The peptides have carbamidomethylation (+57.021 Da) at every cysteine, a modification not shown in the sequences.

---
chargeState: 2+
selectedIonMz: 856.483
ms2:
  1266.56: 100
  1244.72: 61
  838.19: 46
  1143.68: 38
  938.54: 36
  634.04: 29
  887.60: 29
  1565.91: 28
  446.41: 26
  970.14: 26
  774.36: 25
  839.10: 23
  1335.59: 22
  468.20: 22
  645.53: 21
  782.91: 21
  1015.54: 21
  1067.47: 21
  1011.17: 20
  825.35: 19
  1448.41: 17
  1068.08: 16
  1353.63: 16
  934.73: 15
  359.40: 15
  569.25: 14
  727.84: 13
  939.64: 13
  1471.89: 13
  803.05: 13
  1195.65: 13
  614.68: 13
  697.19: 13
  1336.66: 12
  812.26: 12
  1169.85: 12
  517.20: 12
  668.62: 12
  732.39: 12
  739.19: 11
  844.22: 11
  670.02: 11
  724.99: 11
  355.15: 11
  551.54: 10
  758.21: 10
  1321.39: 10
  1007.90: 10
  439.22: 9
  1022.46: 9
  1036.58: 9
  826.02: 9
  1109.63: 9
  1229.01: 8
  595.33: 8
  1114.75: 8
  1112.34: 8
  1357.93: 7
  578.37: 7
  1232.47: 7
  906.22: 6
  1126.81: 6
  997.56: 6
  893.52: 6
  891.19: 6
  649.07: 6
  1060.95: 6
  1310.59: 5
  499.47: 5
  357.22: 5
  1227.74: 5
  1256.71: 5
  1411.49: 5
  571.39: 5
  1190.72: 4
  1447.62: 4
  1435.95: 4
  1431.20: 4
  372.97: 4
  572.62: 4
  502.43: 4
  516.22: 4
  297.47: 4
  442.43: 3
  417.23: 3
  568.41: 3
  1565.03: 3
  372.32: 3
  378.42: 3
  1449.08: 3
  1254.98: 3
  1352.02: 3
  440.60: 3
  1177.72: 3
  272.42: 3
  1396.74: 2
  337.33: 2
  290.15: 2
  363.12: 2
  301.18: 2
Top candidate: [Delta:H(2)C(2)]-ITNLTQQLEQASIVK - 0.90
Calculated mass: 1710.9516 Da; Matched intensity: 49%; Backbone bonds with an ion: 12 of 14; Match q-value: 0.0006; Protein: Desmoplakin (DSP, P15924); Location: 1612-1626; Species: Homo sapiens; Measured neutral mass: 1710.951 Da; Residues whose order the peaks leave open: I1-T2, I13-V14
Fragment assignments:
359.40	y3
446.41	y4
517.20	y5
645.53	y6
774.36	y7
887.60	y8
1015.54	y9
1143.68	y10
1244.72	y11
1357.93	y12
1471.89	y13
355.15	b3
468.20	b4
569.25	b5
697.19	b6
825.35	b7
938.54	b8
1067.47	b9
1195.65	b10
1266.56	b11
1353.63	b12
1565.91	b14
997.56	y9-H2O
1227.74	y11-NH3
337.33	b3-H2O
1177.72	b10-H2O
1335.59	b12-H2O
939.64	b8 13C

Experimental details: Material from Homo sapiens was analysed. Experimental condition: strain: MCF-7; material: cells; extract: immunoprecipitate, in-gel trypsin digest. Protein digestion was performed with trypsin. Fragment masses are of low resolution, good to about 0.5 m/z.